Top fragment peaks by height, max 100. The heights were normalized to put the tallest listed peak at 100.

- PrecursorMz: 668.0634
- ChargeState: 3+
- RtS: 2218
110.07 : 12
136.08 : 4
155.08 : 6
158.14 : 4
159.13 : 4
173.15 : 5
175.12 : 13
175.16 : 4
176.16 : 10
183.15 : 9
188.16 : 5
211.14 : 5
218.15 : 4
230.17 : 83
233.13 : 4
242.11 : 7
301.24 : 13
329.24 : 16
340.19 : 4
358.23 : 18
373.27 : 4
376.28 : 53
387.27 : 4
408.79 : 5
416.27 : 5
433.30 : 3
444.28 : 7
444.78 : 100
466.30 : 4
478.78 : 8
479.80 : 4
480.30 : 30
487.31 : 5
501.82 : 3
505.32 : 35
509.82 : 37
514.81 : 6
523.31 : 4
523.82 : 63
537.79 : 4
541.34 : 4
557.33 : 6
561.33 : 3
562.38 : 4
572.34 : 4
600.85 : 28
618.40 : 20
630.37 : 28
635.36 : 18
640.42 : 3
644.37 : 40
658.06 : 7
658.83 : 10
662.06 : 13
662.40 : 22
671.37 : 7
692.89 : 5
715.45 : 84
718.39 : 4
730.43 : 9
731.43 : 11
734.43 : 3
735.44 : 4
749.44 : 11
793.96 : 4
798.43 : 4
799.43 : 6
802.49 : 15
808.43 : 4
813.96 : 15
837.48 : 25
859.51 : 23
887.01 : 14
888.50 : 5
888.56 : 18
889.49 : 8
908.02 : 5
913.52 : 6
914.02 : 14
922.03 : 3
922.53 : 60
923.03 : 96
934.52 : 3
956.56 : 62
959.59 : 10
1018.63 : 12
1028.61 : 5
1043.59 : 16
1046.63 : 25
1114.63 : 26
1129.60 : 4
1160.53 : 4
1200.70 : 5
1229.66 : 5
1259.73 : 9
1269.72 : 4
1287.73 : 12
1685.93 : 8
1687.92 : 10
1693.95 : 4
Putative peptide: (tmt)-VSK(tmt)DASPGSPLEK(tmt)
Est. probability: 0.99
Other possibilities: none found
Mods: a TMT 6/10/11-plex tag on the N-terminus, a TMT 6/10/11-plex tag on K3 and a TMT 6/10/11-plex tag on K13; Monoisotopic mass: 2001.1715 Da; Mass error: -1.6 ppm; Intensity explained: 66%; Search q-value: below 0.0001; From protein: Hydroxymethylglutaryl-CoA synthase, mitochondrial (Hmgcs2, P54869); Protein positions: 425-437; Organism: Mus musculus
Fragment ions:
  376.28 y1
  505.32 y2
  618.40 y3
  715.45 y4
  358.23 y4++
  802.49 y5
  859.51 y6
  956.56 y7
  478.78 y7++
  1043.59 y8
  1114.63 y9
  1229.66 y10
  793.96 y11++
  837.48 y12++
  329.24 b1
  416.27 b2
  387.27 b3++
  888.56 b4
  444.78 b4++
  959.59 b5
  480.30 b5++
  1046.63 b6
  523.82 b6++
  572.34 b7++
  1200.70 b8
  600.85 b8++
  1287.73 b9
  644.37 b9++
  692.89 b10++
  749.44 b11++
  813.96 b12++
  487.31 y2-H2O
  1028.61 b6-H2O
  514.81 b6-H2O++
  1269.72 b9-H2O
  635.36 b9-H2O++
  301.24 a1
  1018.63 a6
  1259.73 a9
  662.06 p-H2O+++
  155.08 internal-PG
  183.15 internal-PL-CO
  211.14 internal-PL
  242.11 internal-SPG
  340.19 internal-PLE
  230.17 cleaved tag
  662.40 p-H2O+++ iso1

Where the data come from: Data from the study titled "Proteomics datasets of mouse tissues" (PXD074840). Source organism: Mus musculus. Sample conditions: strain: C57BL/6N; sex: male and female mixed in TMT set. Digestion of the proteins employed trypsin. Tandem mass spectra were obtained on Orbitrap Exploris 240 by means of HCD fragmentation.